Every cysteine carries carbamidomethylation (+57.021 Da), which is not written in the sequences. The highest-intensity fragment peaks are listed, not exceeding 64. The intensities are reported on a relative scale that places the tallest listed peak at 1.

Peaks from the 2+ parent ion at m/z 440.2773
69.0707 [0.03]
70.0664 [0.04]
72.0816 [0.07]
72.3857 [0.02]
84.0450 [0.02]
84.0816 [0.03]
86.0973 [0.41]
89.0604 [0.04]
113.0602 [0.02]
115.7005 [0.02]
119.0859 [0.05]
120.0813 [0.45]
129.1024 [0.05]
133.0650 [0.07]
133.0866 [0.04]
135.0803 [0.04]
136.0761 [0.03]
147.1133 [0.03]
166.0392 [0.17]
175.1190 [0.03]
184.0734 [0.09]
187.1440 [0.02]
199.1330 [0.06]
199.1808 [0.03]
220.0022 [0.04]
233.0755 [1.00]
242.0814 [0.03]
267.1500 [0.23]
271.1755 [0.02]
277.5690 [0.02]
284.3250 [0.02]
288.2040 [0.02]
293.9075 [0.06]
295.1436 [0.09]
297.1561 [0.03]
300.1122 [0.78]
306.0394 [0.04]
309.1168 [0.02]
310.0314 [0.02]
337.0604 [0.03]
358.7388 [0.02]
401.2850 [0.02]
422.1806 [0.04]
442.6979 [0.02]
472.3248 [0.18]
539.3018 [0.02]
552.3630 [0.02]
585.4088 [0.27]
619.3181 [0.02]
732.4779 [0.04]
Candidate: FFIALLR [secure, 99%]
Calculated monoisotopic mass: 878.5378 Da | Intensity explained: 35% | Bonds covered: 6 of 6 | Neutral mass: 878.540 Da
Annotated peaks: 120.0813 = F immonium | 86.0973 = L/I immonium | 585.4088 = y5 | 267.1500 = a2 | 472.3248 = y4 | 295.1436 = b2 | 732.4779 = y6 | 175.1190 = y1 | 271.1755 = y2-17 | 401.2850 = y3 | 288.2040 = y2

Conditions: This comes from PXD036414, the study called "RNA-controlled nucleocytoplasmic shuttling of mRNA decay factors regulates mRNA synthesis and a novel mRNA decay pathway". Source species: Saccharomyces cerevisiae. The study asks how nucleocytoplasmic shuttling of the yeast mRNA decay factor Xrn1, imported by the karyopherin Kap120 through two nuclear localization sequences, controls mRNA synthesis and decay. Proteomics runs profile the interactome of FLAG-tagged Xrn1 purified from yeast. Sample conditions: treatment: anti-FLAG pull-down (bait Xrn1-FLAG); extract: SDS-PAGE in-gel tryptic digest. Enzymatic digestion was performed using trypsin. The mass spectrometer used was Q Exactive, with HCD as the fragmentation method.